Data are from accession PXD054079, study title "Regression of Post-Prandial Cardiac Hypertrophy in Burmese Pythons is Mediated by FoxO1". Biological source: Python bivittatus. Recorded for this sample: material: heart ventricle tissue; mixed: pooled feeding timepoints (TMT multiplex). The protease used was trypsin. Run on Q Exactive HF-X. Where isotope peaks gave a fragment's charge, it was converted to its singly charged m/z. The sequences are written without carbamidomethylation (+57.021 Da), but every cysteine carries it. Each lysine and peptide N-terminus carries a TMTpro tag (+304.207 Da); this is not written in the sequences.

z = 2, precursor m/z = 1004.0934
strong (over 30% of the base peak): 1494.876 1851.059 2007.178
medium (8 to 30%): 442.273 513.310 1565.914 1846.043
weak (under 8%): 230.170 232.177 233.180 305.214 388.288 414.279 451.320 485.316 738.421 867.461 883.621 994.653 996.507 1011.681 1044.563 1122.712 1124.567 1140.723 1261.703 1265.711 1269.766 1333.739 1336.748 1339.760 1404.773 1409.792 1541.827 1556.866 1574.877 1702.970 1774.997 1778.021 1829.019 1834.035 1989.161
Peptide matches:
1. HAPQEEQKK - near certain, 99%
Mods: only the fixed ones | Calculated monoisotopic mass: 2006.1731 Da | Precursor error: -0.4 ppm | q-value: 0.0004 | Taxon: Python bivittatus | Precursor neutral mass: 2006.172 Da | Order taken from the database: P3-Q4
Fragment ions: 305.214 -> tag ion, 414.279 -> a1, 442.273 -> b1, 451.320 -> y1, 485.316 -> a2, 513.310 -> b2, 738.421 -> b4, 867.461 -> b5, 883.621 -> y2, 994.653 -> y3-NH3, 996.507 -> b6, 1011.681 -> y3, 1044.563 -> int(PQEEQK), 1122.712 -> y4-H2O, 1124.567 -> b7, 1140.723 -> y4, 1269.766 -> y5, 1494.876 -> y7, 1556.866 -> b8, 1565.914 -> y8, 2007.178 -> precursor